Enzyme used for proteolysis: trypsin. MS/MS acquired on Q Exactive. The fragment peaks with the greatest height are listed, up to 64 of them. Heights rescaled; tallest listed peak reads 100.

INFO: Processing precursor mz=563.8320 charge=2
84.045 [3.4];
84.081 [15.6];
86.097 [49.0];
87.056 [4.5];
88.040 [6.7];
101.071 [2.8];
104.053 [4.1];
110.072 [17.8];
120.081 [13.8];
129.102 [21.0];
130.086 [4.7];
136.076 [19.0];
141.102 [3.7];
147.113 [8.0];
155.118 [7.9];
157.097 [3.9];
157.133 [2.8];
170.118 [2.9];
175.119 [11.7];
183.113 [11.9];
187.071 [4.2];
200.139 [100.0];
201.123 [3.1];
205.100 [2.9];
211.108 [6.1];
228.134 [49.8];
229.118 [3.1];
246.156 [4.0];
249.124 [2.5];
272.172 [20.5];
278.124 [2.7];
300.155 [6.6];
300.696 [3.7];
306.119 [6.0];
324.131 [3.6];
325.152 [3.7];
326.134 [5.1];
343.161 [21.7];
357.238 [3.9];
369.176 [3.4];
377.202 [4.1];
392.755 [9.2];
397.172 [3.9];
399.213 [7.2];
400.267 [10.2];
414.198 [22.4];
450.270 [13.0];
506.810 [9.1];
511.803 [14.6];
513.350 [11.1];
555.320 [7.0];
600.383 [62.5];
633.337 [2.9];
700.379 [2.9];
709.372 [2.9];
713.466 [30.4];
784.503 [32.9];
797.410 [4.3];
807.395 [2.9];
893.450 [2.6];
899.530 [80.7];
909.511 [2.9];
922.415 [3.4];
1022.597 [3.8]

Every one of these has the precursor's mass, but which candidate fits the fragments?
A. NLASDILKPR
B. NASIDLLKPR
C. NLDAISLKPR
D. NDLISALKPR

The answer is C.

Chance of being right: 99%
Interpreted peaks:
| m/z | ion |
|---|---|
| 84.081 | imm K-NH3 |
| 86.097 | imm L/I |
| 87.056 | a1 |
| 88.040 | imm D |
| 175.119 | y1 |
| 183.113 | int(IS-H2O) |
| 187.071 | int(DA) |
| 200.139 | a2 |
| 201.123 | int(IS) |
| 211.108 | b2-NH3 |
| 228.134 | b2 |
| 229.118 | int(LD) |
| 272.172 | y2 |
| 300.155 | int(LDA) |
| 300.696 | y5^2 |
| 325.152 | b3-H2O |
| 326.134 | b3-NH3 |
| 343.161 | b3 |
| 357.238 | y6^2 |
| 392.755 | y7^2 |
| 397.172 | b4-NH3 |
| 400.267 | y3 |
| 414.198 | b4 |
| 450.270 | y8^2 |
| 506.810 | y9^2 |
| 513.350 | y4 |
| 555.320 | prec-NH3^2 |
| 600.383 | y5 |
| 713.466 | y6 |
| 784.503 | y7 |
| 899.530 | y8 |